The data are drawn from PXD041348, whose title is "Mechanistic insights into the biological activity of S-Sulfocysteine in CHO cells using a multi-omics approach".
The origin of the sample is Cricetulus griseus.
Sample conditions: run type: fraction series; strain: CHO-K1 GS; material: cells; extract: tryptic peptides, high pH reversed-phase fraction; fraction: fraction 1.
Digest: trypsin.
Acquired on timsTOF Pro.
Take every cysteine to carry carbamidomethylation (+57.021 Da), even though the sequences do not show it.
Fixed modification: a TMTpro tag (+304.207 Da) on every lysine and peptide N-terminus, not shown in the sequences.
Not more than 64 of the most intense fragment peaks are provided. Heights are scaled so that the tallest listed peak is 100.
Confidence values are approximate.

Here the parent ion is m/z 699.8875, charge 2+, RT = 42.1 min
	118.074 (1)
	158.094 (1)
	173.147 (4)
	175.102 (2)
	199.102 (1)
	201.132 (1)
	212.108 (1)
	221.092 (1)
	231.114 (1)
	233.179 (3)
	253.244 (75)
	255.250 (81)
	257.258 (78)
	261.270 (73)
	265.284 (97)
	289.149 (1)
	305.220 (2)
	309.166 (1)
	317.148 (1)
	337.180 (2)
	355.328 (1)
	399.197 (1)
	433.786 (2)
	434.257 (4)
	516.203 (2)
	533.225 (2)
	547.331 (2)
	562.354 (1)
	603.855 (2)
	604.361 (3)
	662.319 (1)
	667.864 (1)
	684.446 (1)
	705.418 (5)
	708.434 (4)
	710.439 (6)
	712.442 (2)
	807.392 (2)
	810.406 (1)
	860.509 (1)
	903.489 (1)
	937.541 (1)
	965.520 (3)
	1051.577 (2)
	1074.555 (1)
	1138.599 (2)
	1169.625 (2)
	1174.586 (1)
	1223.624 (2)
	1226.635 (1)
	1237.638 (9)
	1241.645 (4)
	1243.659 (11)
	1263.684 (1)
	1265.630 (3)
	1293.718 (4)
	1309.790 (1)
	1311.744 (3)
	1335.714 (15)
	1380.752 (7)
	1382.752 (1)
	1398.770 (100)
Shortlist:
  EKPENSS 0.90
Calculated mass: 1397.7648 Da
Precursor error: -3.1 ppm
Matched intensity: 18%
Cleavages seen: 4 of 6
Order not fixed by the main ion series: P3-N5
Fragment assignments: b1 (434.257); y5-NH3 (516.203); y5 (533.225); b5 2+ (603.855); y6 (965.520); b6 (1293.718); prec (1398.770)